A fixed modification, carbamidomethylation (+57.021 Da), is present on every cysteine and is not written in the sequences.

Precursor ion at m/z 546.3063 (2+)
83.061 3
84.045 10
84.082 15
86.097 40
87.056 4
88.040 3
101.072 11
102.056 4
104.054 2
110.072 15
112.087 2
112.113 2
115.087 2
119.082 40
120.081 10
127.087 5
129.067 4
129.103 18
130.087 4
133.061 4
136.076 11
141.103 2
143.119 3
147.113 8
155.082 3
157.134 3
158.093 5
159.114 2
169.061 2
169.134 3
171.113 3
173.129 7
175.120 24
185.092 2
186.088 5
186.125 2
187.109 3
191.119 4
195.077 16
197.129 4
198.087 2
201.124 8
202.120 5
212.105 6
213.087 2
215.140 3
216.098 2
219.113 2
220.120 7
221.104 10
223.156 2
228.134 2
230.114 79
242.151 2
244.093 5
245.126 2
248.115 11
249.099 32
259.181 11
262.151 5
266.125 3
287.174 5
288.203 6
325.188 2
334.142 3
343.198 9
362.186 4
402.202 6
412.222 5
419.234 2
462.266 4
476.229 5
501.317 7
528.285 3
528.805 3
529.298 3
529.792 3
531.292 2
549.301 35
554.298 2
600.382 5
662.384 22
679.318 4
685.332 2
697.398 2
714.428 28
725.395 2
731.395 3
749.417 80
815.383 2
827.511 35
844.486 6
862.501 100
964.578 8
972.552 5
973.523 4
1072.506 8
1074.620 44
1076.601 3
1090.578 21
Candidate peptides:
1. TQLSISTVSR, very high, 99%
Modified residues: none | Elemental formula: C45H82N14O17 | Calculated mass: 1090.5982 Da | Neutral mass: 1090.598 Da | Stretches of unproven order: T1-Q2
Interpreted peaks:
84.045 → immonium Q-NH3
86.097 → immonium L/I
101.072 → immonium Q
112.087 → immonium R-NH3
158.093 → y(1)-NH3
159.114 → int. VS-CO
173.129 → int. LS-CO
175.120 → y(1)
187.109 → int. VS
201.124 → int. LS
202.120 → a(2)
212.105 → b(2)-H2O
213.087 → b(2)-NH3
230.114 → b(2)
242.151 → int. QL
245.126 → y(2)-NH3
262.151 → y(2)
325.188 → b(3)-H2O
343.198 → b(3)
412.222 → b(4)-H2O
462.266 → y(4)
531.292 → y(5)-H2O
549.301 → y(5)
662.384 → y(6)
731.395 → b(7)
749.417 → y(7)
844.486 → y(8)-H2O
862.501 → y(8)
972.552 → y(9)-H2O

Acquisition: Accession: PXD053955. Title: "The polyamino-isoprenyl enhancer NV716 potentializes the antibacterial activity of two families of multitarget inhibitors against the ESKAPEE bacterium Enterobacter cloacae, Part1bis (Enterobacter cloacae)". The sample under study is from Enterobacter cloacae. The sample: strain: ATCC 23355; material: cell lysate; extract: streptavidin enrichment of click-labelled proteins. Protein digestion was performed with trypsin. The data come from Q Exactive Plus. Multiply charged fragments may be listed at their singly charged m/z, since the data were charge-deconvoluted.